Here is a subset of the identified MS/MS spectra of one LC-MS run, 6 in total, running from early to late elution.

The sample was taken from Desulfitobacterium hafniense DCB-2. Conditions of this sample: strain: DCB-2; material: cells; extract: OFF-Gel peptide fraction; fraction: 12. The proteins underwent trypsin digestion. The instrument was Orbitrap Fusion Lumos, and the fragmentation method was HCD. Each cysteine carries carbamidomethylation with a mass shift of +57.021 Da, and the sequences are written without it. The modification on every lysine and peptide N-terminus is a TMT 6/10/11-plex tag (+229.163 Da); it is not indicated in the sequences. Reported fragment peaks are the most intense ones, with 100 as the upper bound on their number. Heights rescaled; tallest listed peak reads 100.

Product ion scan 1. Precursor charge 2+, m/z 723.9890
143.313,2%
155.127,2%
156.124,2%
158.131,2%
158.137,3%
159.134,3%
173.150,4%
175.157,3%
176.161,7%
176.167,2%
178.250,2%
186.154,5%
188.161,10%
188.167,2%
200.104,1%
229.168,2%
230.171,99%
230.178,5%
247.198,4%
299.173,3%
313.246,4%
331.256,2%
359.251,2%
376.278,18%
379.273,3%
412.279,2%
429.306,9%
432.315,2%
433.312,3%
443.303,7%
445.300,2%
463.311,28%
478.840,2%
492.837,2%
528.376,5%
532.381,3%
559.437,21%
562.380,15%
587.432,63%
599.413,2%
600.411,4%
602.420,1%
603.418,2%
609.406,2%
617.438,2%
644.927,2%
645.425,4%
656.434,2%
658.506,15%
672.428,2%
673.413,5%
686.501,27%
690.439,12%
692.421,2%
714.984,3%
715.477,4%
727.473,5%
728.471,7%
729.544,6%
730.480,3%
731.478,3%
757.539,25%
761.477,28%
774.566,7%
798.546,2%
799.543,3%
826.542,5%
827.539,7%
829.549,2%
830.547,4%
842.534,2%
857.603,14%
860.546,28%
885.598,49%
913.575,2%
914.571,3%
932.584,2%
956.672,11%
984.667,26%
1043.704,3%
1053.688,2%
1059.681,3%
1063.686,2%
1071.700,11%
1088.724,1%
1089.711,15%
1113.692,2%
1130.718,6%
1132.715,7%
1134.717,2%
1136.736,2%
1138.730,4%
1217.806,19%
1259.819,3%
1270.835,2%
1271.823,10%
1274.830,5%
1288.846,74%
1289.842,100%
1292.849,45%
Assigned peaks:
| m/z | ion |
|---|---|
| 376.278 | y1 +K |
| 463.311 | y2 +S |
| 562.380 | y3 +V |
| 690.439 | y4 +Q |
| 761.477 | y5 +A |
| 860.546 | y6 +V |
| 587.432 | b1 +K |
| 686.501 | b2 +V |
| 757.539 | b3 +A |
| 885.598 | b4 +Q |
| 443.303 | b4++ |
| 984.667 | b5 +V |
| 492.837 | b5++ |
| 1071.700 | b6 +S |
| 359.251 | y1-NH3 |
| 445.300 | y2-H2O |
| 672.428 | y4-H2O |
| 673.413 | y4-NH3 |
| 842.534 | y6-H2O |
| 1053.688 | b6-H2O |
| 559.437 | a1 |
| 658.506 | a2 |
| 729.544 | a3 |
| 857.603 | a4 |
| 956.672 | a5 |
| 1043.704 | a6 |
| 714.984 | parent-H2O++ |
| 715.477 | parent-NH3++ |
| 299.173 | internal-VAQ |
| 230.171 | intact tag |
Match: KVAQVSK (confidence 99%)
Modified residues: only the fixed ones | Formula: C57[13C]12H122N13[15N]3O16 | Calculated monoisotopic mass: 1445.9538 Da | Cleavages seen: 6 of 6 | Order not fixed by the main ion series: none

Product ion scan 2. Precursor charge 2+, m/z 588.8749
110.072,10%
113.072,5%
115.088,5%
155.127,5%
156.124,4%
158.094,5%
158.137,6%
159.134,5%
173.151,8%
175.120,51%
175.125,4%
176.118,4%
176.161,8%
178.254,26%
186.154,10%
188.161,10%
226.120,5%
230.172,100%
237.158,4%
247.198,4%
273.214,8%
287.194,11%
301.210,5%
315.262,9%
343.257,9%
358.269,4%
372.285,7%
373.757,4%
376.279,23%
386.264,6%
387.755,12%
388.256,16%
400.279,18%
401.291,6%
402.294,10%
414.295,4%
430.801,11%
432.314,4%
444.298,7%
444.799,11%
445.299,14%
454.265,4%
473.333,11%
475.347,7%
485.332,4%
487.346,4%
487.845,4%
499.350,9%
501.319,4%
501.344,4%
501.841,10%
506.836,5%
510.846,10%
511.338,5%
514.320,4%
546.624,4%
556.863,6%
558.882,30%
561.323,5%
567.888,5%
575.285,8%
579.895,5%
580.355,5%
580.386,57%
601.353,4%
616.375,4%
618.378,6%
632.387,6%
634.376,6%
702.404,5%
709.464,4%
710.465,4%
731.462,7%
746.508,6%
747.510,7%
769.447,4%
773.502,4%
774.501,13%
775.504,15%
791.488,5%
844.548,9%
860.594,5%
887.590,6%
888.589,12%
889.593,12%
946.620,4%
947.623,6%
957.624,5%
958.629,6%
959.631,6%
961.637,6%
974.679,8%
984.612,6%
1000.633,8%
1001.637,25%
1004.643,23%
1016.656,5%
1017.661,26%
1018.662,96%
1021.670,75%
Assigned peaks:
| m/z | ion |
|---|---|
| 376.279 | y1 +K |
| 475.347 | y2 +V |
| 791.488 | y6 |
| 287.194 | b1 +G |
| 386.264 | b2 +V |
| 514.320 | b4 +GA |
| 601.353 | b5 +S |
| 702.404 | b6 +T |
| 358.269 | a2 |
| 580.355 | parent-NH3++ |
| 230.172 | intact tag |
Match: GVGASTVK (confidence 90%)
Modified residues: only the fixed ones | Formula: C46[13C]8H95N11[15N]2O15 | Calculated monoisotopic mass: 1175.7280 Da | Cleavages seen: 6 of 7 | Order not fixed by the main ion series: G3-A4

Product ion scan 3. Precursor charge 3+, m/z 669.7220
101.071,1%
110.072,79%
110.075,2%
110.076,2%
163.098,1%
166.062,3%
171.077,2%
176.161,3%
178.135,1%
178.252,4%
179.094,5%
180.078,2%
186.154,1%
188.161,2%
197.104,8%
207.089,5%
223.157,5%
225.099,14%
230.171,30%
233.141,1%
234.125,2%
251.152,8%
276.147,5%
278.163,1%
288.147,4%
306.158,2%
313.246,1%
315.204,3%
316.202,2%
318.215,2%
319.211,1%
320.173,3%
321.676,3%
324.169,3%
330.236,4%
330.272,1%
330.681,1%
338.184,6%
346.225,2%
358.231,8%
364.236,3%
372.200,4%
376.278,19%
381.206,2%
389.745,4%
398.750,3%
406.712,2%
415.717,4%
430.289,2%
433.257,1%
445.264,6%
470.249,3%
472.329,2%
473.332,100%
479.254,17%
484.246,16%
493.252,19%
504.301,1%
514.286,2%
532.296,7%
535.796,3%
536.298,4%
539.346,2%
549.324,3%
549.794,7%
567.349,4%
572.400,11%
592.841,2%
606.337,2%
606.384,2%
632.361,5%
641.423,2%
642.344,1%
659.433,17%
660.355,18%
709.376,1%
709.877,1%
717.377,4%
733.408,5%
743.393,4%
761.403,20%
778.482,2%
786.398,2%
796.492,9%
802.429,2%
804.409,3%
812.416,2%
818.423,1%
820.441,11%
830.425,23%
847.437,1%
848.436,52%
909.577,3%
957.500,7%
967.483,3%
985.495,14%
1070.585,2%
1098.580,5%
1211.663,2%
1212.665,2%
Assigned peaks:
| m/z | ion |
|---|---|
| 376.278 | y1 +K |
| 473.332 | y2 +P |
| 572.400 | y3 +V |
| 659.433 | y4 +S |
| 796.492 | y5 +H |
| 398.750 | y5++ |
| 909.577 | y6 +I |
| 358.231 | b1 +Q |
| 445.264 | b2 +S |
| 532.296 | b3 +S |
| 660.355 | b4 +Q |
| 761.403 | b5 +T |
| 848.436 | b6 +S |
| 985.495 | b7 +H |
| 493.252 | b7++ |
| 1098.580 | b8 +L |
| 549.794 | b8++ |
| 1211.663 | b9 +I |
| 606.337 | b9++ |
| 641.423 | y4-H2O |
| 778.482 | y5-H2O |
| 389.745 | y5-H2O++ |
| 514.286 | b3-H2O |
| 642.344 | b4-H2O |
| 743.393 | b5-H2O |
| 830.425 | b6-H2O |
| 967.483 | b7-H2O |
| 484.246 | b7-H2O++ |
| 709.376 | b11-H2O++ |
| 330.236 | a1 |
| 504.301 | a3 |
| 632.361 | a4 |
| 733.408 | a5 |
| 820.441 | a6 |
| 957.500 | a7 |
| 1070.585 | a8 |
| 197.104 | internal-SH-CO |
| 207.089 | internal-SH-H2O |
| 223.157 | internal-HL-CO |
| 225.099 | internal-SH |
| 251.152 | internal-HL |
| 306.158 | internal-HSV-H2O |
| 320.173 | internal-SHL-H2O |
| 324.169 | internal-HSV |
| 338.184 | internal-SHL |
| 364.236 | internal-HLI |
| 101.071 | immonium Q |
| 110.072 | immonium H |
| 230.171 | intact tag |
| 709.877 | b11-H2O++ isotope |
| 1212.665 | b9 isotope |
Match: QSSQTSHLIHSVPK (confidence 99%)
Modified residues: only the fixed ones | Formula: C82[13C]8H149N23[15N]2O26 | Calculated monoisotopic mass: 2006.1315 Da | Cleavages seen: 13 of 13 | Order not fixed by the main ion series: none

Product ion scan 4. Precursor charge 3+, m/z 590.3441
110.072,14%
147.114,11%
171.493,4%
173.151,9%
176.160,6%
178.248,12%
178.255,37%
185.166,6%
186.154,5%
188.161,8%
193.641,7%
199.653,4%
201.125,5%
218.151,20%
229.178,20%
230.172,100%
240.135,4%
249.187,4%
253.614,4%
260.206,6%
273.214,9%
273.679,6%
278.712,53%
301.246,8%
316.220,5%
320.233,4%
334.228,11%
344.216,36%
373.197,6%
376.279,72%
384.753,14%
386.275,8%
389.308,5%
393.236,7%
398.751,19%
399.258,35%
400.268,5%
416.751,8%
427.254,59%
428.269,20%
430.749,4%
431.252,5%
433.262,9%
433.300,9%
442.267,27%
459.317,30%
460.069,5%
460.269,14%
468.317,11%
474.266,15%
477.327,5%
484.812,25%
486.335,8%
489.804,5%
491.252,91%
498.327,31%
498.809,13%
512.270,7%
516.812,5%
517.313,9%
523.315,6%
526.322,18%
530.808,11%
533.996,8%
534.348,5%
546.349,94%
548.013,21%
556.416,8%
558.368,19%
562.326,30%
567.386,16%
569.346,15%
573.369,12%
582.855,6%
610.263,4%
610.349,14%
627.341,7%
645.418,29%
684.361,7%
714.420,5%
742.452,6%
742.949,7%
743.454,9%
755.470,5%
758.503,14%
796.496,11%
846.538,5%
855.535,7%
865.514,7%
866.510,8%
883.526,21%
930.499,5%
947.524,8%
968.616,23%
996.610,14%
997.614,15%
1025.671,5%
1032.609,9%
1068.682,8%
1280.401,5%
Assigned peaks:
| m/z | ion |
|---|---|
| 376.279 | y1 +K |
| 523.315 | y2 +M[Oxidation] |
| 610.349 | y3 +S |
| 386.275 | b1 +R |
| 193.641 | b1++ |
| 430.749 | b5++ |
| 947.524 | b6 +S |
| 474.266 | b6++ |
| 530.808 | b7++ +L |
| 459.317 | y2-CH4SO |
| 546.349 | y3-CH4SO |
| 645.418 | y4-CH4SO |
| 758.503 | y5-CH4SO |
| 468.317 | b2-NH3 |
| 567.386 | b3-NH3 |
| 714.420 | b4-NH3 |
| 796.496 | b5-CH4SO |
| 883.526 | b6-CH4SO |
| 930.499 | b6-NH3 |
| 996.610 | b7-CH4SO |
| 556.416 | a3 |
| 230.172 | intact tag |
| 997.614 | b7-CH4SO isotope |
Match: RVVM[Oxidation]ESLVSM[Oxidation]K (confidence 90%)
Modified residues: oxidation on M4 and oxidation on M10 | Formula: C70[13C]8H139N17[15N]2O22S2 | Calculated monoisotopic mass: 1767.9993 Da | Cleavages seen: 7 of 10 | Order not fixed by the main ion series: V2-E5

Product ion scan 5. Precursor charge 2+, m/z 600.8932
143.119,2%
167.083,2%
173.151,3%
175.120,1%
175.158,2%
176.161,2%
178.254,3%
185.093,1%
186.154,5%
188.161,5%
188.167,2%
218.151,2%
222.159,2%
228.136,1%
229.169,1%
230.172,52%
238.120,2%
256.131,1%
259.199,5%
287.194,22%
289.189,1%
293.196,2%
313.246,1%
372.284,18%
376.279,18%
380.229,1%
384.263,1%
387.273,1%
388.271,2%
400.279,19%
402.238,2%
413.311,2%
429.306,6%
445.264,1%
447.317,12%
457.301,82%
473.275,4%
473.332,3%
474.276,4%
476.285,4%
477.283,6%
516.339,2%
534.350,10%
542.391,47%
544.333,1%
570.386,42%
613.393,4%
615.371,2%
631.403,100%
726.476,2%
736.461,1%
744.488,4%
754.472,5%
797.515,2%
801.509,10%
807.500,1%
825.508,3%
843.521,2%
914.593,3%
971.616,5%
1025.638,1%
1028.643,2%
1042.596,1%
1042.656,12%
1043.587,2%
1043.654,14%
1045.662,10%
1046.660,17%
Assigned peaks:
| m/z | ion |
|---|---|
| 376.279 | y1 +K |
| 447.317 | y2 +A |
| 534.350 | y3 +S |
| 631.403 | y4 +P |
| 744.488 | y5 +I |
| 801.509 | y6 +G |
| 914.593 | y7 +L |
| 287.194 | b1 +G |
| 400.279 | b2 +L |
| 457.301 | b3 +G |
| 570.386 | b4 +I |
| 754.472 | b6 +PS |
| 825.508 | b7 +A |
| 516.339 | y3-H2O |
| 613.393 | y4-H2O |
| 726.476 | y5-H2O |
| 736.461 | b6-H2O |
| 807.500 | b7-H2O |
| 259.199 | a1 |
| 372.284 | a2 |
| 429.306 | a3 |
| 542.391 | a4 |
| 797.515 | a7 |
| 167.083 | internal-PS-H2O |
| 185.093 | internal-PS |
| 238.120 | internal-PSA-H2O |
| 256.131 | internal-PSA |
| 230.172 | intact tag |
Match: GLGIPSAK (confidence 99%)
Modified residues: only the fixed ones | Formula: C49[13C]8H99N11[15N]2O14 | Calculated monoisotopic mass: 1199.7644 Da | Cleavages seen: 7 of 7 | Order not fixed by the main ion series: none

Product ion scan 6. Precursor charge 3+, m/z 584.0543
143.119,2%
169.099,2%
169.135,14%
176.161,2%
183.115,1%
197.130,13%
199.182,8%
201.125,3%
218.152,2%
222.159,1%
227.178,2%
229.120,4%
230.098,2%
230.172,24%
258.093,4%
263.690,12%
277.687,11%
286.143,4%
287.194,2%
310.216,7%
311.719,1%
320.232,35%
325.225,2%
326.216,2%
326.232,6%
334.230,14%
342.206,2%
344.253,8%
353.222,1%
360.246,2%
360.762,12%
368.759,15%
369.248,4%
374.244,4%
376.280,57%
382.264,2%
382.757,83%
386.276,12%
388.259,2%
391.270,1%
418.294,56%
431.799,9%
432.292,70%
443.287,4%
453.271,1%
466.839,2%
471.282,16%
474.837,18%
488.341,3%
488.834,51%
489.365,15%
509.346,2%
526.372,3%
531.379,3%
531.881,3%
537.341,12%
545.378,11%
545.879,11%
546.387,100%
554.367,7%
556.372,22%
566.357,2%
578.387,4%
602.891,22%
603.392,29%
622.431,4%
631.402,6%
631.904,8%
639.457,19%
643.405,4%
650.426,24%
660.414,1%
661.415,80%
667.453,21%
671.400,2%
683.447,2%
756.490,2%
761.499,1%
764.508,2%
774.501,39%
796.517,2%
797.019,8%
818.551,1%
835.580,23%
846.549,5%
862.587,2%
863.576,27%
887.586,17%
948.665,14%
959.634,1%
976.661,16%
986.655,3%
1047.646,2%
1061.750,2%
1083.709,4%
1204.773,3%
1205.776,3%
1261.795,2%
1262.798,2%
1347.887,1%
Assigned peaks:
| m/z | ion |
|---|---|
| 376.280 | y1 +K |
| 489.365 | y2 +L |
| 546.387 | y3 +G |
| 661.415 | y4 +D |
| 774.501 | y5 +L |
| 887.586 | y6 +L |
| 986.655 | y7 +V |
| 1083.709 | y8 +P |
| 386.276 | b1 +R |
| 554.367 | b3 +PA |
| 277.687 | b3++ |
| 667.453 | b4 +I |
| 334.230 | b4++ |
| 764.508 | b5 +P |
| 382.757 | b5++ |
| 863.576 | b6 +V |
| 432.292 | b6++ |
| 976.661 | b7 +L |
| 488.834 | b7++ |
| 545.378 | b8++ +L |
| 1204.773 | b9 +D |
| 602.891 | b9++ |
| 1261.795 | b10 +G |
| 631.402 | b10++ |
| 643.405 | y4-H2O |
| 756.490 | y5-H2O |
| 537.341 | b3-NH3 |
| 650.426 | b4-NH3 |
| 325.225 | b4-H2O++ |
| 374.244 | b5-NH3++ |
| 846.549 | b6-NH3 |
| 959.634 | b7-NH3 |
| 526.372 | a3 |
| 639.457 | a4 |
| 835.580 | a6 |
| 948.665 | a7 |
| 169.099 | internal-PA |
| 169.135 | internal-PV-CO |
| 197.130 | internal-PV |
| 199.182 | internal-LL-CO |
| 201.125 | internal-LD-CO |
| 227.178 | internal-LL |
| 229.120 | internal-LD |
| 286.143 | internal-LDG |
| 310.216 | internal-IPV |
| 342.206 | internal-LLD |
| 230.172 | intact tag |
| 545.879 | b8++ isotope |
| 603.392 | b9++ isotope |
| 631.904 | b10++ isotope |
| 1205.776 | b9 isotope |
| 1262.798 | b10 isotope |
Match: RPAIPVLLDGLK (confidence 99%)
Modified residues: only the fixed ones | Formula: C76[13C]8H146N18[15N]2O19 | Calculated monoisotopic mass: 1749.1282 Da | Cleavages seen: 10 of 11 | Order not fixed by the main ion series: P2-A3